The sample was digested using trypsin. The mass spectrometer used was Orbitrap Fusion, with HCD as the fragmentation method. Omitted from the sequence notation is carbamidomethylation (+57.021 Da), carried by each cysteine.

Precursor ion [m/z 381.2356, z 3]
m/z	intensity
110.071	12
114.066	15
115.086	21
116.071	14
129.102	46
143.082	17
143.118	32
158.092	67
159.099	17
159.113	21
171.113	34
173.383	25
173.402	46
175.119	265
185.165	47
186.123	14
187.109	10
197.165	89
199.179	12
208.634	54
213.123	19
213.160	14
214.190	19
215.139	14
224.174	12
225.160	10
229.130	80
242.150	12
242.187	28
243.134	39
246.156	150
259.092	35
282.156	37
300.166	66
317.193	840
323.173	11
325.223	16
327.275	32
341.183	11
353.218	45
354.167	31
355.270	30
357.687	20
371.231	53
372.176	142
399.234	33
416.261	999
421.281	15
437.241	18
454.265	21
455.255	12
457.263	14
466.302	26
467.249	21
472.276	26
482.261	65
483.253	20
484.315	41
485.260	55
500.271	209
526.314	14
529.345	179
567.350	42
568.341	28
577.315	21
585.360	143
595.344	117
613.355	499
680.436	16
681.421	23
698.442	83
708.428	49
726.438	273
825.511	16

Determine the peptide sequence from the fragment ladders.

The precursor at m/z 381.2356, charge 3+, has a neutral mass of 1140.685 Da.

Take water plus a proton (19.018) as the start and read the y series from the C-terminus:
y1 175.119: +156.101 = R
y2 246.156: +71.037 = A
y3 317.193: +71.037 = A
y4 416.261: +99.068 = V
y5 529.345: +113.084 = L/I
Going from the last y ion to the whole peptide (MH+): 612.35 = a gap that this step does not resolve

b-ion series, N-terminus onward, starting at 1.007 (a proton):
b2 242.187: +241.180 = a gap (could be K + L/I, in either order)
b3 371.231: +129.044 = E
b4 500.271: +129.040 = E
b5 613.355: +113.084 = L/I
b6 726.438: +113.083 = L/I
b7 825.511: +99.073 = V
Last b ion to MH+ minus water: 298.17 = a gap that this step does not resolve

That gives {241.180}EELLVAAR; these steps do not settle the rest. Read L as L or I.

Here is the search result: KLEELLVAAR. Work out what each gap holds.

Gap 241.180 -> KL (241.179)
The whole peptide comes to 1140.687 Da, against 1140.685 measured.

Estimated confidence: 0.99
Identified fragments:
175.119  y1
246.156  y2
317.193  y3
159.099  y3^2+
416.261  y4
208.634  y4^2+
529.345  y5
242.187  b2
371.231  b3
500.271  b4
613.355  b5
726.438  b6
825.511  b7
158.092  y1-NH3
229.130  y2-NH3
300.166  y3-NH3
399.234  y4-NH3
224.174  b2-H2O
225.160  b2-NH3
353.218  b3-H2O
482.261  b4-H2O
595.344  b5-H2O
708.428  b6-H2O
214.190  a2
472.276  a4
585.360  a5
698.442  a6
115.086  internal AA-CO
143.082  internal AA
143.118  internal VA-CO
171.113  internal VA
185.165  internal LV-CO
213.160  internal LV
215.139  internal LE-CO
242.150  internal VAA
243.134  internal LE
259.092  internal EE
354.167  internal LEE-H2O
372.176  internal LEE
485.260  internal LEEL